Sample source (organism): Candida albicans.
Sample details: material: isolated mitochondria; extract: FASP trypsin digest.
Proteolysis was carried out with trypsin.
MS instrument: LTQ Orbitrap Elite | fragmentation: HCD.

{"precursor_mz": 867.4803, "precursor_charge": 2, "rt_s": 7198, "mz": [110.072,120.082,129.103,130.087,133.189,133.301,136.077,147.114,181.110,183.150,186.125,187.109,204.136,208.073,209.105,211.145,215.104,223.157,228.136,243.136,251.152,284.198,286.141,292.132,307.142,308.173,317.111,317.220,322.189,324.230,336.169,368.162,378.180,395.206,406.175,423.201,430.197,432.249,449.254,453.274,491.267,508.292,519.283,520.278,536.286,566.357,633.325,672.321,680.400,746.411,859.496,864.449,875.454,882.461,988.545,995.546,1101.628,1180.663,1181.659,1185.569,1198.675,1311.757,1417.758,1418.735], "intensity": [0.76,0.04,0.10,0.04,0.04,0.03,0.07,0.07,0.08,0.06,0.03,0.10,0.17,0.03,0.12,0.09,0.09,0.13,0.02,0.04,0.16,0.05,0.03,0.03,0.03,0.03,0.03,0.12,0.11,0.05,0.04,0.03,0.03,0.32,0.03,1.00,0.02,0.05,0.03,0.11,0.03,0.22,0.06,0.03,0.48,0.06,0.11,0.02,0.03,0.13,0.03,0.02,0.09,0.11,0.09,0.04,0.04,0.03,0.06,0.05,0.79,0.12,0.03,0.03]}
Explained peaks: 110.072 H immonium; 129.103 y1-H2O; 130.087 y1-NH3; 147.114 y1; 181.110 AH-CO internal; 183.150 LP-CO internal; 186.125 y2-H2O; 187.109 a2; 204.136 y2; 209.105 AH internal; 211.145 LP internal; 215.104 b2; 223.157 HL-CO internal; 228.136 LN internal; 243.136 IE internal; 251.152 HL internal; 286.141 b3; 308.173 VAH internal; 317.111 NSD internal; 317.220 y3; 322.189 AHL internal; 324.230 LPL internal; 395.206 a4; 423.201 b4; 430.197 LNSD internal; 432.249 y4; 453.274 PLIE internal; 508.292 a5; 519.283 y5; 536.286 b5; 566.357 PLIEL internal; 633.325 y6; 680.400 PLIELN internal; 859.496 b8; 875.454 y8; 988.545 b9; 1101.628 b10; 1180.663 y11-H2O; 1181.659 y11-NH3; 1198.675 y11; 1311.757 y12; 1417.758 b13
Best candidate: DVAHLPLIELNSDLGK (0.99)
Formula: C77H128N20O25; Share of listed intensity explained: 87%; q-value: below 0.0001; Protein match: MICOS complex subunit MIC60 (MIC60, Q5A044); Protein positions: 195-210; Organism: Candida albicans; Precursor neutral mass: 1732.946 Da